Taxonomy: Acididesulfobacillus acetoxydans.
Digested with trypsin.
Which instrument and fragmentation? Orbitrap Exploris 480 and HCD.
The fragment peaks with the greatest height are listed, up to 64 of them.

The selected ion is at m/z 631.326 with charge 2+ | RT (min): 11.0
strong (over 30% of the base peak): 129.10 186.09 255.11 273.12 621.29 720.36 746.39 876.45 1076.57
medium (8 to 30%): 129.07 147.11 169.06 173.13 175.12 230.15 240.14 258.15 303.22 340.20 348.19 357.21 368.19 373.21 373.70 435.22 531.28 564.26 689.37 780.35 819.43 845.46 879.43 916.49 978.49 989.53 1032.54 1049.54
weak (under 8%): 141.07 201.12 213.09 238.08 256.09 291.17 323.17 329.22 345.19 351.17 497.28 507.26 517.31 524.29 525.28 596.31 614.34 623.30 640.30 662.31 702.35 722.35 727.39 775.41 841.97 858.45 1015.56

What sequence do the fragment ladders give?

Precursor m/z = 631.326, charge = 2+, neutral mass = 1260.637 Da.

y series, C-terminal residue first, counted from water plus a proton (19.018):
y1 147.11: +128.09 = K
y3 291.17: +144.06 = a gap, perhaps G + S
y4 348.19: +57.02 = G
y5 435.22: +87.03 = S
y6 564.26: +129.04 = E
y7 621.29: +57.03 = G
y8 720.36: +99.07 = V
y9 819.43: +99.07 = V
y10 876.45: +57.02 = G
y11 989.53: +113.08 = L/I
y12 1076.57: +87.04 = S
MH+ exceeds the last y ion by 185.07, corresponding to a gap, perhaps A + N, or G + Q

Here is the b series, read from the N-terminus and starting from a proton (1.007):
b2 186.09: +185.08 = a gap, perhaps A + N, or G + Q
b3 273.12: +87.03 = S

These steps get as far as [gap 185.08]SLGVVGESG[gap 144.06]K, leaving the gaps open. Mass does not tell L from I, so L stands for either.

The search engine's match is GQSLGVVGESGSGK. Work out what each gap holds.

- GQ: calculated 185.080, observed 185.08
- SG: calculated 144.053, observed 144.06
Whole peptide: calculated 1260.631 Da, measured 1260.637.

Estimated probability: 0.99
Labelled peaks: 129.10 (y1-H2O), 147.11 (y1), 169.06 (b2-NH3), 173.13 (int(SL-CO)), 186.09 (b2), 201.12 (int(SL)), 240.14 (int(SLG-H2O)), 255.11 (b3-H2O), 256.09 (b3-NH3), 258.15 (int(SLG)), 273.12 (b3), 291.17 (y3), 348.19 (y4), 357.21 (int(SLGV)), 368.19 (b4-H2O), 435.22 (y5), 524.29 (b6-H2O), 564.26 (y6), 621.29 (y7), 702.35 (y8-H2O), 720.36 (y8), 819.43 (y9), 858.45 (y10-H2O), 876.45 (y10), 989.53 (y11), 1076.57 (y12)